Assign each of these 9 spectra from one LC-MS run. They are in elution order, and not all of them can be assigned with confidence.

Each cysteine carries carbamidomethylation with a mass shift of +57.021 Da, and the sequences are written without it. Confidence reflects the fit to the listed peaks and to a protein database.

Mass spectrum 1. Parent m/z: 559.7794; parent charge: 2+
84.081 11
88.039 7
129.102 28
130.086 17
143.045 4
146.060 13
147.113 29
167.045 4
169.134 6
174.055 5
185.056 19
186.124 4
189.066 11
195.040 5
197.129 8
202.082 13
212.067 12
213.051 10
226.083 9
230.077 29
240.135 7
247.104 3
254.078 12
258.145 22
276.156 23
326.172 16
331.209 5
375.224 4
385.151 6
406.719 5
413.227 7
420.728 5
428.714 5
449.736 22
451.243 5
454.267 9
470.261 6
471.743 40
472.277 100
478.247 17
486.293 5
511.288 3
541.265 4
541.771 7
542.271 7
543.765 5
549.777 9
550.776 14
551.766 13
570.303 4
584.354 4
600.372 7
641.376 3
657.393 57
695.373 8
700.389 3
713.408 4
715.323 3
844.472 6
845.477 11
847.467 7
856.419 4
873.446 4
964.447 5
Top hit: no peptide assigned

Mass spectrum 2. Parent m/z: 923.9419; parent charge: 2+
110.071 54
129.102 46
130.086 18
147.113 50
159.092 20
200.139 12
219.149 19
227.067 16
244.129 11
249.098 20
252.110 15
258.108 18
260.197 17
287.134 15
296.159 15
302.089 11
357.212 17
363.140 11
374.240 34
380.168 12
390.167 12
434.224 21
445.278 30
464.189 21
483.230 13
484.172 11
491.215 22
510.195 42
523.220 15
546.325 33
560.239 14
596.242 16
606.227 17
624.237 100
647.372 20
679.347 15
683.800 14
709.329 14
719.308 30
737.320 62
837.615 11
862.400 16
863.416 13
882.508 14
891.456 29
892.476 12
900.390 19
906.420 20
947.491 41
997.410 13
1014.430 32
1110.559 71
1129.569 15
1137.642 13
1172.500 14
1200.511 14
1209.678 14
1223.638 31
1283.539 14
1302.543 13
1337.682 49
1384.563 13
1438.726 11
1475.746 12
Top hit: KAIM[Oxidation]DM[Oxidation]FSSMLDANLK
ID confidence: 75%
Other possibilities: anything else, 25%
Labelled peaks: 129.102 y1-H2O; 130.086 y1-NH3; 147.113 y1; 200.139 b2; 260.197 y2; 357.212 y3-NH3; 374.240 y3; 445.278 y4; 737.320 b13++; 891.456 y8

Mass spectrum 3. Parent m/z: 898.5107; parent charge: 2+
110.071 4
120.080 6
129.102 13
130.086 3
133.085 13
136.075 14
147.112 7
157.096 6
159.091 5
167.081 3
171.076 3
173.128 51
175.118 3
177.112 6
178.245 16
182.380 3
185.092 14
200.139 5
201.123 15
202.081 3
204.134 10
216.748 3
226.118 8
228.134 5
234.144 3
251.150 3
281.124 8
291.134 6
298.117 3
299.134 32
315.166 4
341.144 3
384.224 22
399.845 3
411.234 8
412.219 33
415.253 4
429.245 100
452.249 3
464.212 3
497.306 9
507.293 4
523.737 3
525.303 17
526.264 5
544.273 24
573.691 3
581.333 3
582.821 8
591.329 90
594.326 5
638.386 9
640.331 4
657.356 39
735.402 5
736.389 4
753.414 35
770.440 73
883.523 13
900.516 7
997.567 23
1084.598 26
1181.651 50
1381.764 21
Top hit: not identified

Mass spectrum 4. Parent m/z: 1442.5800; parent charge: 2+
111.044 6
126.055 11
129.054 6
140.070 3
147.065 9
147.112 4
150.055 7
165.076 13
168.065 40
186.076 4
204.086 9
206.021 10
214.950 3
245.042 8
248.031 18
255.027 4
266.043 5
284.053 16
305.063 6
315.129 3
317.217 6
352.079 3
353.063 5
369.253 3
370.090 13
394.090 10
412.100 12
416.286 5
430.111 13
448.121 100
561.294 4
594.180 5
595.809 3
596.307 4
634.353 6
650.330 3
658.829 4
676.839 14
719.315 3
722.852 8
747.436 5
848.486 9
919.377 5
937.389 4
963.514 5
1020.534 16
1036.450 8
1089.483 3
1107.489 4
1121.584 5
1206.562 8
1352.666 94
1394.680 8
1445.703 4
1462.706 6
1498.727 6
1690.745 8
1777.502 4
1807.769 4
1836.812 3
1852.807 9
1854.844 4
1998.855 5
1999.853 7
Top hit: no peptide assigned

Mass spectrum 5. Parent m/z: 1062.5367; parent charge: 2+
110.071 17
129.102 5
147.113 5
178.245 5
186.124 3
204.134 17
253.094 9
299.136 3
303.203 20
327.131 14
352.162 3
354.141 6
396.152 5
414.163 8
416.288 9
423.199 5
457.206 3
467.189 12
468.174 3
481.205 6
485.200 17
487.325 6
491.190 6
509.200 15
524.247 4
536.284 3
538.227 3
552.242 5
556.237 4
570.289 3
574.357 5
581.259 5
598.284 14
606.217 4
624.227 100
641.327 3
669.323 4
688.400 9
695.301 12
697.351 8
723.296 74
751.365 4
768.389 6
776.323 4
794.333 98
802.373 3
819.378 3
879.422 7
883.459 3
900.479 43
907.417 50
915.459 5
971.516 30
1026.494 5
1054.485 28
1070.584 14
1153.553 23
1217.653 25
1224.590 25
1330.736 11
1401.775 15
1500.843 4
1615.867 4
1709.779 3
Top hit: unidentified

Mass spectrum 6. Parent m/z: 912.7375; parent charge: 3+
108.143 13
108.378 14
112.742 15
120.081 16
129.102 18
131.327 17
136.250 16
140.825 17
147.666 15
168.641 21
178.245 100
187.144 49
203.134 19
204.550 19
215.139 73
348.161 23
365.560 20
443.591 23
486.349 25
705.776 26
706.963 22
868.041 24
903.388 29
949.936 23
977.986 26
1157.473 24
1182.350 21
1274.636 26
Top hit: no reliable match

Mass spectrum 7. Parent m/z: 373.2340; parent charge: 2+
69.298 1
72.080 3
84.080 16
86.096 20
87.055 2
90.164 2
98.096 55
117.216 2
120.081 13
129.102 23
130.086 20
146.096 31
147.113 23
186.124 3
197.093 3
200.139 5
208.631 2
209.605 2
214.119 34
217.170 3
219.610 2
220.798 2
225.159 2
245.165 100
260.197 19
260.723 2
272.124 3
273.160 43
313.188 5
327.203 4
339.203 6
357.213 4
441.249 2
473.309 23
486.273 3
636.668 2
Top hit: no peptide assigned

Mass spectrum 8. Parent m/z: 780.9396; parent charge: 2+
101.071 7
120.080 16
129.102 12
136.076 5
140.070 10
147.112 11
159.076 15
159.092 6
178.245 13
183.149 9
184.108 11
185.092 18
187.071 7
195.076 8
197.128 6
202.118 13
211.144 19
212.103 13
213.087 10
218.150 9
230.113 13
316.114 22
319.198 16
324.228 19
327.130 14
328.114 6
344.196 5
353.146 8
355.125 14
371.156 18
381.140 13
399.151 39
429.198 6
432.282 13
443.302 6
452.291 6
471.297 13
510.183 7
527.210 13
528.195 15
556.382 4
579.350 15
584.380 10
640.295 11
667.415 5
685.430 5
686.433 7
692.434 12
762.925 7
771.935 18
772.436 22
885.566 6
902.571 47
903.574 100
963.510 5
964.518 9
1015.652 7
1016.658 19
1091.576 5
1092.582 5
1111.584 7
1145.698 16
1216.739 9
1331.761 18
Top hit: unidentified

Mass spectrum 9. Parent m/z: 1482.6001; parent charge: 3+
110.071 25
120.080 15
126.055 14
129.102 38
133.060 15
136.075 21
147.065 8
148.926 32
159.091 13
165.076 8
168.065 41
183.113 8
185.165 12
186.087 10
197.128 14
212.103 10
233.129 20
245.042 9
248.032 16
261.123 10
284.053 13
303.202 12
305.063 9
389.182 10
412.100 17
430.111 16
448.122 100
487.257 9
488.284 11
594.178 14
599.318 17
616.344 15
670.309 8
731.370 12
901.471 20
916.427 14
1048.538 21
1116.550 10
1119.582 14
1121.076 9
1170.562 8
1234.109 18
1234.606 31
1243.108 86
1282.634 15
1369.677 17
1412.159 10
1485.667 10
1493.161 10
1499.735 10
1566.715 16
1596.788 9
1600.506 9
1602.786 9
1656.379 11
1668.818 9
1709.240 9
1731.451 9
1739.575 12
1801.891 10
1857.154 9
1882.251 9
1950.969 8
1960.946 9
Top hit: none found

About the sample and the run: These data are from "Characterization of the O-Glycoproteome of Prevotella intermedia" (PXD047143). The material is from Prevotella intermedia ATCC 25611 = DSM 20706. Conditions of this sample: strain: ATCC 25611. Digest: trypsin. Instrument used: Orbitrap Fusion Lumos.